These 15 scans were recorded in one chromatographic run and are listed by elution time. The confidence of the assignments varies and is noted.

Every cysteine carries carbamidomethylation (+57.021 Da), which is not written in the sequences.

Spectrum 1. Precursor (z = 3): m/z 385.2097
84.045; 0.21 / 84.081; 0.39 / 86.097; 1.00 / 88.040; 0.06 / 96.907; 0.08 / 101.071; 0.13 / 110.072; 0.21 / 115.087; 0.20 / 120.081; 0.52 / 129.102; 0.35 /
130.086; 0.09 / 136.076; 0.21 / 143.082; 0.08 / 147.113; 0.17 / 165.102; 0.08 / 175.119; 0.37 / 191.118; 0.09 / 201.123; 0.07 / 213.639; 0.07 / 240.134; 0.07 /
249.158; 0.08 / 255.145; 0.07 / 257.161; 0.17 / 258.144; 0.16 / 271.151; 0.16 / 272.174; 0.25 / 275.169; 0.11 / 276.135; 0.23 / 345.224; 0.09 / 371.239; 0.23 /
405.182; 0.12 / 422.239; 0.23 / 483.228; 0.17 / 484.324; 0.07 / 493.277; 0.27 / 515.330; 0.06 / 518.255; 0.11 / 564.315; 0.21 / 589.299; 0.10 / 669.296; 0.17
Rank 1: M[Oxidation]KELAAAFQK selected as M+1 - 0.99
Monoisotopic mass: 1151.6009 Da; Backbone bonds with an ion: 8 of 9
Explained peaks: 84.045 (E-H2O immonium), 84.081 (K-NH3 immonium), 86.097 (L/I immonium), 101.071 (Q immonium), 115.087 (internal-AA-CO), 120.081 (F immonium), 129.102 (y1-H2O), 130.086 (y1-NH3), 143.082 (internal-AA), 147.113 (y1), 257.161 (y2-H2O), 258.144 (y2-NH3), 275.169 (y2), 276.135 (b2), 405.182 (b3), 422.239 (y3), 493.277 (y4), 518.255 (b4), 564.315 (y5), 589.299 (b5)

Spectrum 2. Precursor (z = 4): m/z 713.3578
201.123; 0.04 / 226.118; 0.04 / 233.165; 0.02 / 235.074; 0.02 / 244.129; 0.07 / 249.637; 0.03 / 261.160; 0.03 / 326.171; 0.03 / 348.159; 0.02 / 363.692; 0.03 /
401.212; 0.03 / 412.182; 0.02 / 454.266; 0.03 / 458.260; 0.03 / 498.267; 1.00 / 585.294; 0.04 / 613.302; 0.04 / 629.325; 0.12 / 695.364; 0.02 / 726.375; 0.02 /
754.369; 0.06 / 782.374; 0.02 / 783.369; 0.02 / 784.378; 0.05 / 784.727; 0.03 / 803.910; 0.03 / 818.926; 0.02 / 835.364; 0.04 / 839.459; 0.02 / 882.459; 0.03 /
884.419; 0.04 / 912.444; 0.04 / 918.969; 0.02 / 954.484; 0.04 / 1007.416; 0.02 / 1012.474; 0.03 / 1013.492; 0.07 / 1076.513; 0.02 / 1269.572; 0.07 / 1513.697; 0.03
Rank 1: SLKEGNPIDKPIYN[Deamidated]HETGELDPPER selected as M+1 - 0.75; else SLKEGNPIDKPIYNHETGELDPPER selected as M+2 - 0.15
Explained peaks (top candidate): 201.123 (b2), 244.129 (internal-DK), 249.637 (y4(2+)), 326.171 (internal-PID), 363.692 (b7(2+)), 401.212 (y3), 454.266 (internal-PIDK), 458.260 (b4), 498.267 (y4), 613.302 (y5), 629.325 (b6), 726.375 (b7), 784.727 (b21(3+)), 839.459 (b8), 884.419 (y15(2+)), 912.444 (y8), 918.969 (b16(2+)), 954.484 (b9), 1013.492 (y9)

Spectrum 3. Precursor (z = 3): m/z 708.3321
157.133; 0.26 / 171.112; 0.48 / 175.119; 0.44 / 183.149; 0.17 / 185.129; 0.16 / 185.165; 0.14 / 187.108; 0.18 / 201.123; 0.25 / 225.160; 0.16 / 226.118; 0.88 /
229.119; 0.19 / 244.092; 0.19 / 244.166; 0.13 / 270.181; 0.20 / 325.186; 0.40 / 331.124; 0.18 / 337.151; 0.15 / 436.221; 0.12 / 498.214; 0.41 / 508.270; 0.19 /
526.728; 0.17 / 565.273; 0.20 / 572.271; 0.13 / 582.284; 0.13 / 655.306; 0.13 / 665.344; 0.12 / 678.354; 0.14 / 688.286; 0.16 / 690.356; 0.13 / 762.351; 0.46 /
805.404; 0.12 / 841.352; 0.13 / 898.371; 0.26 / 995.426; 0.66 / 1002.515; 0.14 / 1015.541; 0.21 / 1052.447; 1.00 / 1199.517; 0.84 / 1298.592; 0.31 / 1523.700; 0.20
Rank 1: GPNSSPVTACAAGSNAIGDAFR selected as M+3 - 0.25; else GPN[Deamidated]SSPVTACAAGSNAIGDAFR selected as M+2 - 0.25
Explained peaks (top candidate): 175.119 (y1), 565.273 (y5), 655.306 (y13(2+)), 678.354 (y6)

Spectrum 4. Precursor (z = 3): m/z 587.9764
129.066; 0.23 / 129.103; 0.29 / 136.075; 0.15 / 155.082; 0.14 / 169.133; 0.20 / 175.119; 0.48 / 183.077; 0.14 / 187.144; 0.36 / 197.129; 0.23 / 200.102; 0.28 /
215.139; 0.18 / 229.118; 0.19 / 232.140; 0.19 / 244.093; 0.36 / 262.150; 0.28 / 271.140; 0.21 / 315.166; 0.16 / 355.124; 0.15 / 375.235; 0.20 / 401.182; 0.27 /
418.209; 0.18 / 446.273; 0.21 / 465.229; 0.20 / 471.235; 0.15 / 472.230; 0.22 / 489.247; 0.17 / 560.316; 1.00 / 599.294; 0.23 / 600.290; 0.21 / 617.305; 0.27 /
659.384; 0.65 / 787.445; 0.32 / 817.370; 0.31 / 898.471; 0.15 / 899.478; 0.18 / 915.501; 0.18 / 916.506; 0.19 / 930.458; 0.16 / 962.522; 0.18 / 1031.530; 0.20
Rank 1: unidentified

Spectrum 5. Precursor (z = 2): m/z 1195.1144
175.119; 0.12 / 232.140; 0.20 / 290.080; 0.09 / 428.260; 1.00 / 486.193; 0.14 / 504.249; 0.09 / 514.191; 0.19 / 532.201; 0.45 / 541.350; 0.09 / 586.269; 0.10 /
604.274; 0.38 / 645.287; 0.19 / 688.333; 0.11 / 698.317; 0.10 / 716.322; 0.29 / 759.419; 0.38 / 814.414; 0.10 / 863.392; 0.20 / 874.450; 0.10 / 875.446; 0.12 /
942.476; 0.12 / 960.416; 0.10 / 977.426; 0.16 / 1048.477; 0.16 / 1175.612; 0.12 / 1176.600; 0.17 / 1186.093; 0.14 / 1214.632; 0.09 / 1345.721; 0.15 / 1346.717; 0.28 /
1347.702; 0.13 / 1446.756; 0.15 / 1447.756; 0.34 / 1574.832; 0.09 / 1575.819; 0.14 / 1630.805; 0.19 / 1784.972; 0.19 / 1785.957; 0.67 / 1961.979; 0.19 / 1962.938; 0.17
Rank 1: FLNALIDAEGIELDSKQPSN[Deamidated]GR selected as M+1 - 0.25; else KSVCEPMQTGITAIDAMIPIGR selected as M+1 - 0.25
Explained peaks (top candidate): 175.119 (y1), 232.140 (y2), 874.450 (y8), 875.446 (y8 13C), 1186.093 (precursor-NH3(2+))

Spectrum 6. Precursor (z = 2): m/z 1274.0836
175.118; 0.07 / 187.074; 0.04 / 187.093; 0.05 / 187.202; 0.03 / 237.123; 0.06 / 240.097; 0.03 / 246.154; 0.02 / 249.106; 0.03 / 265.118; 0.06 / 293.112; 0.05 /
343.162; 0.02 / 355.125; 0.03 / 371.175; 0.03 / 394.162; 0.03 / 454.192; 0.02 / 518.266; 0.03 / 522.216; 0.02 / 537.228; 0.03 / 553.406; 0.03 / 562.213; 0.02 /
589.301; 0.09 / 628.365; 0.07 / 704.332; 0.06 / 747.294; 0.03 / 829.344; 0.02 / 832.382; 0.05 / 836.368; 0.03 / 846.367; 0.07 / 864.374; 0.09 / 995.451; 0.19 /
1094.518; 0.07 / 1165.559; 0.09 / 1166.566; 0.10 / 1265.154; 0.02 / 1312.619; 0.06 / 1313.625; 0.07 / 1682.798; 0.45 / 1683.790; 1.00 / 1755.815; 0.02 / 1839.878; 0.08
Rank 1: TYEQGEGVPCLFAVYQDASGQAR selected as M+1 - 0.99
Monoisotopic mass: 2545.1544 Da; Backbone bonds with an ion: 14 of 22
Explained peaks: 175.118 (y1), 237.123 (a2), 246.154 (y2), 265.118 (b2), 293.112 (internal-YE), 343.162 (internal-GEGV), 371.175 (internal-PCL), 394.162 (b3), 518.266 (y5), 522.216 (b4), 562.213 (b5-NH3), 589.301 (y6), 704.332 (y7), 747.294 (b7-H2O), 832.382 (y8), 846.367 (b8-H2O), 864.374 (b8), 995.451 (y9), 1094.518 (y10), 1165.559 (y11), 1166.566 (y11 13C), 1312.619 (y12), 1313.625 (y12 13C), 1682.798 (y15), 1683.790 (y15 13C)

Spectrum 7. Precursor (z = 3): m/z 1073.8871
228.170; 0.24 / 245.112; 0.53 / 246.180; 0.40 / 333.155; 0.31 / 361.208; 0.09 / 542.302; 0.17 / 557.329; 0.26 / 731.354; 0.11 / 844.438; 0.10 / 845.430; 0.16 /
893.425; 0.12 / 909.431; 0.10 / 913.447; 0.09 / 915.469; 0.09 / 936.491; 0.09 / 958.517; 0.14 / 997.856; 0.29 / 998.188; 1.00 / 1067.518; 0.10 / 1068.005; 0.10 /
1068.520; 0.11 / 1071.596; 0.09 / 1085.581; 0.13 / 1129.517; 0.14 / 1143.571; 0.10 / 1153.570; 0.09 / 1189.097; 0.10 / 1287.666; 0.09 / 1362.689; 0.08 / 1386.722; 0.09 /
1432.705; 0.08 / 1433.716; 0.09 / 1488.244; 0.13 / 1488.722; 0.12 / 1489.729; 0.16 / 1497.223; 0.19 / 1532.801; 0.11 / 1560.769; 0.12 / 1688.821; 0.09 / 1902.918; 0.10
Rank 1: VKSE[Methyl]SGEIAGIFEAVQASDTDLGSKEPVDVK - 0.20; else VKSESGE[Methyl]IAGIFEAVQASDTDLGSKEPVDVK - 0.20
Explained peaks (top candidate): 228.170 (b2), 246.180 (y2), 361.208 (y3), 557.329 (y5), 731.354 (b7), 844.438 (b8), 915.469 (b9), 958.517 (y9), 1071.596 (y10), 1085.581 (b11), 1287.666 (y12), 1489.729 (y14), 1560.769 (y15), 1688.821 (y16)

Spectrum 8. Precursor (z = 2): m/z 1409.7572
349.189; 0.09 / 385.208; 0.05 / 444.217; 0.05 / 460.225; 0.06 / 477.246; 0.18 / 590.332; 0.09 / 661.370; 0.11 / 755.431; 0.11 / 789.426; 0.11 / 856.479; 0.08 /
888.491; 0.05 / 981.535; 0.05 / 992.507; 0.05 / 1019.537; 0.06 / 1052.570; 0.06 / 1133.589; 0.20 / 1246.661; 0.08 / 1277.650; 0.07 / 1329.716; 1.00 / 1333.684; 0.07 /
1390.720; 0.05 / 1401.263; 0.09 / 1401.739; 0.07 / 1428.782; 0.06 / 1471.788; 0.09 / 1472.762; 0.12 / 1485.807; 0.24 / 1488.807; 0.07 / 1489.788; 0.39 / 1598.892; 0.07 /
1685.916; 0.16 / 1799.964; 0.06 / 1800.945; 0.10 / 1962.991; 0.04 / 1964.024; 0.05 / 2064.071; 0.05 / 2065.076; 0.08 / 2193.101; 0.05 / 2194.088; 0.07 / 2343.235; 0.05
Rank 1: VLN[Deamidated]GLKETYNSLGVPVGSTVQAIQAMK - 0.95
Monoisotopic mass: 2817.4946 Da; Backbone bonds with an ion: 17 of 26
Explained peaks: 349.189 (y3), 385.208 (b4), 460.225 (y4-NH3), 477.246 (y4), 590.332 (y5), 661.370 (y6), 755.431 (b7), 789.426 (y7), 856.479 (b8), 888.491 (y8), 1019.537 (b9), 1133.589 (b10), 1329.716 (y13), 1333.684 (b12), 1390.720 (b13), 1428.782 (y14), 1471.788 (b14-H2O), 1472.762 (b14-NH3), 1485.807 (y15), 1489.788 (b14), 1598.892 (y16), 1685.916 (b16), 1799.964 (y18), 2064.071 (y20), 2065.076 (y20 13C), 2193.101 (y21), 2194.088 (y21 13C)

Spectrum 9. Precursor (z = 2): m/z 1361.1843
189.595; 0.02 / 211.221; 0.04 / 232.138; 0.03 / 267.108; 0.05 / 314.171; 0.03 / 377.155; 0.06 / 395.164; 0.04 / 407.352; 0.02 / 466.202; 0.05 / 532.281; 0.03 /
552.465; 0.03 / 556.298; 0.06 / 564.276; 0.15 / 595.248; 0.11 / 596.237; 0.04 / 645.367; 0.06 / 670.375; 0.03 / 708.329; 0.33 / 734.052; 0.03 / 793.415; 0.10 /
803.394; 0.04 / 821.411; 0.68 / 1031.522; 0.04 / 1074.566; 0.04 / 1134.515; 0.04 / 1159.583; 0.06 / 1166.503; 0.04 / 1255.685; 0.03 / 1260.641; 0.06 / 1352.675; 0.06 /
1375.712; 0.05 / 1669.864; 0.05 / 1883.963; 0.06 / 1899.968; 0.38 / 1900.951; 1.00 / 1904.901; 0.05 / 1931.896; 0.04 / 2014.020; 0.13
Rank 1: HEQAELIPANN[Deamidated]ETSLLEWLQATGR - 0.35; else HEQAELIPANNETSLLEWLQATGR selected as M+1 - 0.30; else HEQAELIPAN[Deamidated]NETSLLEWLQATGR - 0.25
Explained peaks (top candidate): 232.138 (y2), 267.108 (b2), 314.171 (internal-AEL), 377.155 (b3-H2O), 395.164 (b3), 466.202 (b4), 532.281 (y5), 595.248 (b5), 645.367 (y6), 708.329 (b6), 793.415 (a7), 803.394 (b7-H2O), 821.411 (b7), 1159.583 (b20(2+)), 1255.685 (y11-H2O), 1352.675 (precursor-NH3(2+)), 1900.951 (y17), 2014.020 (y18)

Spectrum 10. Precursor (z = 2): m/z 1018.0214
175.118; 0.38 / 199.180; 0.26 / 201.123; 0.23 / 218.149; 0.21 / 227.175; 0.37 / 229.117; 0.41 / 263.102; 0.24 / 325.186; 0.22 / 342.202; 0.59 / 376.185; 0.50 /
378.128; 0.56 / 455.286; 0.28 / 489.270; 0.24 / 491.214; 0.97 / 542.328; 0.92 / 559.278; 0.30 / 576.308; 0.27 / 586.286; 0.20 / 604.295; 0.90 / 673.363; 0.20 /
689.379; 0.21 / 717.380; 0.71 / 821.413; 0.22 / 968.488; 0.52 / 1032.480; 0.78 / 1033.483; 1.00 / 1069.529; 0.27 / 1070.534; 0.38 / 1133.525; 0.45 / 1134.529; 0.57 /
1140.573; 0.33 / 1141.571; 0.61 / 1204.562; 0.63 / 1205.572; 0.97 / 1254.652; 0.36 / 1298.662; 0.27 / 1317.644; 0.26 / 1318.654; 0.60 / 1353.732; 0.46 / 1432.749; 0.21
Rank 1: LDFDLLIATPDM[Oxidation]MPQVAK selected as M+1 - 0.95; else LDFDLLIATPDMM[Oxidation]PQVAK selected as M+1 - 0.05
Monoisotopic mass: 2033.0213 Da; Backbone bonds with an ion: 11 of 17
Explained peaks (top candidate): 199.180 (internal-LL-CO), 201.123 (a2), 218.149 (y2), 227.175 (internal-LL), 229.117 (b2), 263.102 (internal-DF), 325.186 (internal-PQV), 342.202 (internal-DLL), 376.185 (b3), 378.128 (internal-DFD), 455.286 (internal-DLLI), 489.270 (internal-FDLL), 491.214 (b4), 542.328 (y5), 586.286 (b5-H2O), 604.295 (b5), 673.363 (y6), 689.379 (a6), 717.380 (b6), 821.413 (y15-NH3(2+)), 968.488 (y9-CH4SO), 1032.480 (y9), 1033.483 (y9 13C), 1069.529 (y10-CH4SO), 1070.534 (y10-CH4SO 13C), 1133.525 (y10), 1134.529 (y10 13C), 1140.573 (y11-CH4SO), 1141.571 (y11-CH4SO 13C), 1204.562 (y11), 1205.572 (y11 13C), 1317.644 (y12), 1318.654 (y12 13C)

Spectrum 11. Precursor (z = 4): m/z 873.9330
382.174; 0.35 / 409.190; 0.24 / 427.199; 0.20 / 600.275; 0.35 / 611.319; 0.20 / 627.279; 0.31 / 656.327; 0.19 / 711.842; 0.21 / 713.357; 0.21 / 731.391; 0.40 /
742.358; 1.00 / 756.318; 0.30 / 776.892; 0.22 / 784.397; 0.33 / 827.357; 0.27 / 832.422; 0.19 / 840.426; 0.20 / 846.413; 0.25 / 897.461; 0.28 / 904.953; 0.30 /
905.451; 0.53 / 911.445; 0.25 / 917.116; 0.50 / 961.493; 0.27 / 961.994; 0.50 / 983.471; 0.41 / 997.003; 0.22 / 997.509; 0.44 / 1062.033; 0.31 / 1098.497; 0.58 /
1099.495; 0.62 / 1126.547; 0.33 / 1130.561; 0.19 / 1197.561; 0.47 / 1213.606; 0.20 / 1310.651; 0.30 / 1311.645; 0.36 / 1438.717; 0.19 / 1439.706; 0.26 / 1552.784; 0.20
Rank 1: TKYFAMPPMTAEEALEQLQLVDHDFYVFR selected as M+3 - 0.50; else TKYFAMPPMTAEEALEQLQ[Deamidated]LVDHDFYVFR selected as M+2 - 0.40
Explained peaks (top candidate): 382.174 (internal-YFA), 427.199 (internal-PPMT), 611.319 (b5), 627.279 (internal-PPMTAE), 731.391 (y5), 742.358 (b6), 840.426 (y13(2+)), 846.413 (y6), 904.953 (y14(2+)), 905.451 (y14(2+) 13C), 961.493 (y15(2+)), 961.994 (y15(2+) 13C), 983.471 (y7), 997.003 (y16(2+)), 997.509 (y16(2+) 13C), 1098.497 (y8), 1099.495 (y8 13C), 1197.561 (y9), 1310.651 (y10), 1311.645 (y10 13C), 1438.717 (y11)

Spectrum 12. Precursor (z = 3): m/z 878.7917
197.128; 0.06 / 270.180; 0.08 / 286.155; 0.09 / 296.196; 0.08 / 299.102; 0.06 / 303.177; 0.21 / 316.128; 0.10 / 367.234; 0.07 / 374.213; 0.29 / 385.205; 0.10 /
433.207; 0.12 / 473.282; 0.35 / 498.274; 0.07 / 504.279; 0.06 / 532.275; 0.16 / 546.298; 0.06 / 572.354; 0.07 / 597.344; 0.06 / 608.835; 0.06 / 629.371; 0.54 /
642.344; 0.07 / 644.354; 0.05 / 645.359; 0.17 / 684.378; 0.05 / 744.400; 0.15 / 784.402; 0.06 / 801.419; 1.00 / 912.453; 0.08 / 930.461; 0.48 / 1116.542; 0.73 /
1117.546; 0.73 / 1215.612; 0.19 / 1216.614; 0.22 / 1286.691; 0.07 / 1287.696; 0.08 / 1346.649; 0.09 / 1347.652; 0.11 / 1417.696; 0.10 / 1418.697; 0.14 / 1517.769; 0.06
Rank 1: GLVDFITSSPVVAMVWEGDGVVAGAR selected as M+2 - 0.99
Monoisotopic mass: 2631.3367 Da; Backbone bonds with an ion: 16 of 25
Explained peaks: 197.128 (internal-PV), 270.180 (b3), 286.155 (internal-VW), 296.196 (internal-PVV), 303.177 (y3), 316.128 (internal-WE), 367.234 (internal-PVVA), 374.213 (y4), 385.205 (b4), 473.282 (y5), 498.274 (internal-PVVAM), 504.279 (a5), 532.275 (b5), 572.354 (y6), 597.344 (internal-PVVAMV), 629.371 (y7), 645.359 (b6), 744.400 (y8), 801.419 (y9), 912.453 (y10-H2O), 930.461 (y10), 1116.542 (y11), 1117.546 (y11 13C), 1215.612 (y12), 1216.614 (y12 13C), 1286.691 (b13), 1287.696 (b13 13C), 1346.649 (y13), 1347.652 (y13 13C), 1417.696 (y14), 1418.697 (y14 13C)

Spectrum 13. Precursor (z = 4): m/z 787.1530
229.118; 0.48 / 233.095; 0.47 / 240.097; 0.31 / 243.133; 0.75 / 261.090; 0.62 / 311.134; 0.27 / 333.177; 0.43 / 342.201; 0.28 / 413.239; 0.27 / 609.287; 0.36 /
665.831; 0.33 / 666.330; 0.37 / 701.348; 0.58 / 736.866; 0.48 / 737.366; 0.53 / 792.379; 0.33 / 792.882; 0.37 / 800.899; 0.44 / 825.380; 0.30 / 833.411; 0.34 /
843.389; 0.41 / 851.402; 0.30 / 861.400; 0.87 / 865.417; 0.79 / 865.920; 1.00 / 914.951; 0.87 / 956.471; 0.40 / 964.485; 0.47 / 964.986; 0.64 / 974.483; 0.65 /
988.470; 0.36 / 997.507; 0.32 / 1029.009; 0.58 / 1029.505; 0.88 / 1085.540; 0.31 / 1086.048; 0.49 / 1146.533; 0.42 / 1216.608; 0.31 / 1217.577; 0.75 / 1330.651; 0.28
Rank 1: MESTLGLEIIEVVEQAAIASAHWM[Oxidation]GKGEK selected as M+2 - 0.98
Monoisotopic mass: 3142.5679 Da; Backbone bonds with an ion: 16 of 28
Explained peaks: 229.118 (internal-EV), 233.095 (a2), 243.133 (internal-LE), 261.090 (b2), 333.177 (y3), 342.201 (internal-IEV), 413.239 (internal-LGLE), 609.287 (y11(2+)), 665.831 (y12(2+)), 666.330 (y12(2+) 13C), 701.348 (y13(2+)), 736.866 (y14(2+)), 737.366 (y14(2+) 13C), 792.379 (y15-NH3(2+)), 792.882 (y15-NH3(2+) 13C), 800.899 (y15(2+)), 843.389 (b8-H2O), 851.402 (y7), 861.400 (b8), 865.417 (y16(2+)), 865.920 (y16(2+) 13C), 914.951 (y17(2+)), 956.471 (b9-H2O), 964.485 (y18(2+)), 964.986 (y18(2+) 13C), 974.483 (b9), 988.470 (y8), 1029.009 (y19(2+)), 1029.505 (y19(2+) 13C), 1085.540 (y20(2+)), 1086.048 (y20(2+) 13C), 1146.533 (y10), 1216.608 (b11), 1217.577 (y11), 1330.651 (y12)

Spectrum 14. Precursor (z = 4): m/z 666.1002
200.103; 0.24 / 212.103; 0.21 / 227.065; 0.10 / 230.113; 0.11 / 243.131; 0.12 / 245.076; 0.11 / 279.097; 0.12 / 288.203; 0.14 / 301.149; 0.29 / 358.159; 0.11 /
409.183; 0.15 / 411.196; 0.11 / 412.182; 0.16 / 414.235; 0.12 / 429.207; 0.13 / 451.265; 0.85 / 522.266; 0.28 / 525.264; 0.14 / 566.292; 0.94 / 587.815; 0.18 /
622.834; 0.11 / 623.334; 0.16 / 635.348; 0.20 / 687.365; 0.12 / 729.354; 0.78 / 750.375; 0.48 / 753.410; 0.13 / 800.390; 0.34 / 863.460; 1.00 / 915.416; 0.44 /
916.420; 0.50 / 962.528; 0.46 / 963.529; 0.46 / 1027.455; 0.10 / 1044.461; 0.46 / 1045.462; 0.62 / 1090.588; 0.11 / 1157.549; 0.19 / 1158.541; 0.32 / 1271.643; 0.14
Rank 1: N[Deamidated]GVHIIDLVQTAQLLEDAYDYLR selected as M+1 - 0.90
Monoisotopic mass: 2659.3493 Da; Backbone bonds with an ion: 15 of 22
Explained peaks: 200.103 (internal-AQ), 212.103 (internal-QT-H2O), 227.065 (internal-ED-H2O), 230.113 (internal-QT), 243.131 (internal-LE), 245.076 (internal-ED), 279.097 (internal-YD), 288.203 (y2), 301.149 (internal-QTA), 358.159 (internal-LED), 409.183 (b4), 414.235 (internal-TAQL), 429.207 (internal-QTAQ), 451.265 (y3), 522.266 (b5), 566.292 (y4), 622.834 (b12-H2O(2+)), 623.334 (b12-H2O(2+) 13C), 635.348 (b6), 729.354 (y5), 750.375 (b7), 800.390 (y6), 863.460 (b8), 915.416 (y7), 916.420 (y7 13C), 962.528 (b9), 963.529 (b9 13C), 1044.461 (y8), 1045.462 (y8 13C), 1090.588 (b10), 1157.549 (y9)

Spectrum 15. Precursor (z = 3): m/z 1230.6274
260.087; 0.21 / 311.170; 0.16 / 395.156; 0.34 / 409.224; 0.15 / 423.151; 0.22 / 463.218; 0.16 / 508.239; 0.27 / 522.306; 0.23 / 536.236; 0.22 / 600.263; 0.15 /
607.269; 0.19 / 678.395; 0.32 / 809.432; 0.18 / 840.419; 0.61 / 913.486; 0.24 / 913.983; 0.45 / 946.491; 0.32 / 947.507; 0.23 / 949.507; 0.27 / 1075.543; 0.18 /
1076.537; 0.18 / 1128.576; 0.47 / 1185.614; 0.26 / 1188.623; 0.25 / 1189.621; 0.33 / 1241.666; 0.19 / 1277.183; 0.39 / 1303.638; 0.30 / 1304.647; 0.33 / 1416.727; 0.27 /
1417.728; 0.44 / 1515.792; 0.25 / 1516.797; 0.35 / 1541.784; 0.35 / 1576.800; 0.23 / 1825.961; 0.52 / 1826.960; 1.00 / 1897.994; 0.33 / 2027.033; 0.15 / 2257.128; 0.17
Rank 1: GSDYLADQDAVALLTQEAPN[Deamidated]VVIDLEHMGVLFSR selected as M+2 - 0.90
Monoisotopic mass: 3686.8138 Da; Backbone bonds with an ion: 20 of 33
Explained peaks: 260.087 (b3), 395.156 (a4), 409.224 (y3), 423.151 (b4), 463.218 (internal-DYLA), 508.239 (a5), 522.306 (y4), 536.236 (b5), 607.269 (b6), 678.395 (y6), 809.432 (y7), 913.983 (y16(2+)), 946.491 (y8), 949.507 (y17(2+)), 1075.543 (y9), 1076.537 (y9 13C), 1128.576 (y20(2+)), 1188.623 (y10), 1189.621 (y10 13C), 1241.666 (y22(2+)), 1277.183 (y23(2+)), 1303.638 (y11), 1304.647 (y11 13C), 1416.727 (y12), 1417.728 (y12 13C), 1515.792 (y13), 1516.797 (y13 13C), 1576.800 (y29(2+)), 1826.960 (y16), 1897.994 (y17), 2027.033 (y18)

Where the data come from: Sample details: organism: cyanobacterial consortium (Candidatus Phormidium alkaliphilum with heterotrophic bacteria); material: cell pellet; treatment: 13C-bicarbonate (2% 13C); setting: stirred photobioreactor, 16:8 h light:dark. Cleavage enzyme: trypsin. These are HCD spectra acquired on Q Exactive.